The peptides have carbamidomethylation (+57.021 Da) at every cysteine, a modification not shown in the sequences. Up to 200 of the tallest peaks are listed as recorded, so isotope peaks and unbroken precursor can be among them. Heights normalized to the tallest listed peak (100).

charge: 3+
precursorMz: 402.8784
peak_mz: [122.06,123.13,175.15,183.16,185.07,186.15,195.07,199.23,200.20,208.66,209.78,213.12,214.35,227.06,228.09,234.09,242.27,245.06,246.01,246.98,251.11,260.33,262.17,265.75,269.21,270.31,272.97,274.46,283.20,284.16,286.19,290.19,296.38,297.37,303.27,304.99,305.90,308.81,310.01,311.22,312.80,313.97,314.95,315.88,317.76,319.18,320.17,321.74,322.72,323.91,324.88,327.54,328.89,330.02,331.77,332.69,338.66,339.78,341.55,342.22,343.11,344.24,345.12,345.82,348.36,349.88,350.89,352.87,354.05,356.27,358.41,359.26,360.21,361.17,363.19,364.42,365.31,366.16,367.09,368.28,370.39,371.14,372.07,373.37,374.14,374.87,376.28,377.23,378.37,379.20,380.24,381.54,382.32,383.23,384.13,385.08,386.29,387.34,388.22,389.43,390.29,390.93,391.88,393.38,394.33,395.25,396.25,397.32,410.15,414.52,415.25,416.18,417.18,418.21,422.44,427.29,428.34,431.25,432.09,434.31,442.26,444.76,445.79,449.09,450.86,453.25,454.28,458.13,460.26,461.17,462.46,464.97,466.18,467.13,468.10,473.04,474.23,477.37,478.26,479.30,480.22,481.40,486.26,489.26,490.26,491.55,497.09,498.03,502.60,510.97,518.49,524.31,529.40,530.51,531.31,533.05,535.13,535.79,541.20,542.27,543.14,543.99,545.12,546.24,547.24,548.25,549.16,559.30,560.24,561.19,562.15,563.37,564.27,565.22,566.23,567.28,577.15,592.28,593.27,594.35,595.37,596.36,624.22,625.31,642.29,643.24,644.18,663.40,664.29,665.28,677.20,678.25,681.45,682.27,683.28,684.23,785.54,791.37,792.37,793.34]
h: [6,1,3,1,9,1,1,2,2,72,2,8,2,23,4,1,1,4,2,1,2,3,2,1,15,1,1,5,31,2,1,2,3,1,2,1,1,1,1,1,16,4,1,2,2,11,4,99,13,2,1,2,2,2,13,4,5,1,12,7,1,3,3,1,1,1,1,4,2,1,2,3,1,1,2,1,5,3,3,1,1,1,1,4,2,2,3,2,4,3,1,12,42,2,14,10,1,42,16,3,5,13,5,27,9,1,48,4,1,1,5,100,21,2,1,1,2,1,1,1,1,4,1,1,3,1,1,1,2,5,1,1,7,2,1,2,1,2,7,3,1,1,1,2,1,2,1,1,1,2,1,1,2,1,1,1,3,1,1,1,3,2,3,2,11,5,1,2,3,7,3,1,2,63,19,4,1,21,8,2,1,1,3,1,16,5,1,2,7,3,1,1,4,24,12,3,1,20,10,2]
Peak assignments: 175.15 = y_1, 262.17 = y_2, 319.18 = y_3, 416.18 = y_4, 208.66 = y_4 2+, 642.29 = y_6, 321.74 = y_6 2+, 478.26 = b_4, 565.22 = b_5, 283.20 = b_5 2+, 331.77 = b_6 2+, 791.37 = b_7, 396.25 = b_7 2+, 312.80 = y_6-H2O 2+, 387.34 = b_7-H2O 2+, 547.24 = y_10 2+ or b_5-H2O, 417.18 = y_4 isotope, 566.23 = b_5 isotope, 643.24 = y_6 isotope, 792.37 = b_7 isotope
Match: LHNLSPEPGSR [0.99]
PTMs: none
Calculated mass: 1205.6153 Da
Explained intensity: 49%
Cleavages seen: 7 of 10
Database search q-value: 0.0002
Protein's organism: Chlamydomonas reinhardtii
Precursor neutral mass: 1205.613 Da

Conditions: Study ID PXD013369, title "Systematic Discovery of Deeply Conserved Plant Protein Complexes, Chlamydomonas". Sample: Chlamydomonas reinhardtii. The digestion used trypsin. Expect fragment mass errors of up to 0.5 m/z.